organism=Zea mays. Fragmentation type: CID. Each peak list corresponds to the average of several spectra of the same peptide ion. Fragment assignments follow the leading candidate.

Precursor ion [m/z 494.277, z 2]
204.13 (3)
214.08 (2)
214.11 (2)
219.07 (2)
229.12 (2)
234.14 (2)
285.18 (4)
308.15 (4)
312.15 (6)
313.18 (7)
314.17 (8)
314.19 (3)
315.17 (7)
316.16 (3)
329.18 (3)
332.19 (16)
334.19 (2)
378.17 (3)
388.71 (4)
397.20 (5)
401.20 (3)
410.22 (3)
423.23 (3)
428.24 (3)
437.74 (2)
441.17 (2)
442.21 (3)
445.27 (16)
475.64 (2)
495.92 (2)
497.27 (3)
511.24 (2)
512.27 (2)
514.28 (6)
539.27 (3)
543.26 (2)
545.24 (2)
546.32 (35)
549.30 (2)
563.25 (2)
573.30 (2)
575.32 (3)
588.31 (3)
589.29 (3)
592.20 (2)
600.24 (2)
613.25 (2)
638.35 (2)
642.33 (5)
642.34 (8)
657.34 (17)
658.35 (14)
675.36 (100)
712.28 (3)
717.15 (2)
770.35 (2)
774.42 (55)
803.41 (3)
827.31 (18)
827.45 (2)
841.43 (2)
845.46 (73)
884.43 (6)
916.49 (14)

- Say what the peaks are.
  {"204.13": "y2 +GK", "332.19": "y3 +Q", "445.27": "y4 +L", "546.32": "y5 +T", "675.36": "y6 +E", "774.42": "y7 +V", "845.46": "y8 +A", "423.23": "y8^2", "916.49": "y9 +A", "214.11": "b3 +AAA", "313.18": "b4 +V", "442.21": "b5 +E", "543.26": "b6 +T", "841.43": "b9 +LQG", "314.17": "y3-H2O", "315.17": "y3-NH3", "428.24": "y4-NH3", "657.34": "y6-H2O", "329.18": "y6-H2O^2", "827.45": "y8-H2O", "638.35": "b7-H2O", "229.12": "internal VE", "401.20": "internal AVET", "658.35": "y6-H2O 13C"}

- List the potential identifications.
  AAAVETLQGK [high, 99%]

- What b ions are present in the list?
  b3, b4, b5, b6 and b9.